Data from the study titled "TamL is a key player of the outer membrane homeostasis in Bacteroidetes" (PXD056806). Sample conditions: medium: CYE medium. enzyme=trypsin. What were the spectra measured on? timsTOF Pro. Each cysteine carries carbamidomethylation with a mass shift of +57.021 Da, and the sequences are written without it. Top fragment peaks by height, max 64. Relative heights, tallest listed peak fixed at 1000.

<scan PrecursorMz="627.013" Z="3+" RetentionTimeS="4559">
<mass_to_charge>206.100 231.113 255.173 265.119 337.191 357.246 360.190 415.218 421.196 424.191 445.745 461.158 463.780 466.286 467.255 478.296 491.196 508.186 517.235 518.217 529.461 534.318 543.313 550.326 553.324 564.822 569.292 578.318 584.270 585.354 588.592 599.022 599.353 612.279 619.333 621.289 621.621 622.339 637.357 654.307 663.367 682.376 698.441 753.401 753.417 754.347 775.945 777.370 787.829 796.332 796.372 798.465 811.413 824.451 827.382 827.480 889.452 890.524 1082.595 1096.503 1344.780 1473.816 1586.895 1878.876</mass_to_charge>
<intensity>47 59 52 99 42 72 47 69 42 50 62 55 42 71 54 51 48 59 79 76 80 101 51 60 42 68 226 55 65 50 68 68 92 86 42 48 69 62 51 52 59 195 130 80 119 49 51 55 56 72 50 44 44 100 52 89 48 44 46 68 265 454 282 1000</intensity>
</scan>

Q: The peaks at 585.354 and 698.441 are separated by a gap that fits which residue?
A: Measured gap 113.087 versus residue mass 113.084: a match to leucine or isoleucine (L/I).

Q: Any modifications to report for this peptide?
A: No modifications to list.

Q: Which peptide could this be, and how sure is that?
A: {"EYIEFIEKEIEVPIK": 0.90}

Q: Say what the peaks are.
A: 265.12 = a_2, 357.25 = y_3, 478.30 = y_8^2, 517.24 = b_4-H2O, 585.35 = y_5, 599.35 = y_10^2, 698.44 = y_6, 777.37 = b_6-H2O, 827.48 = y_7, 1344.78 = y_11, 1473.82 = y_12, 1586.90 = y_13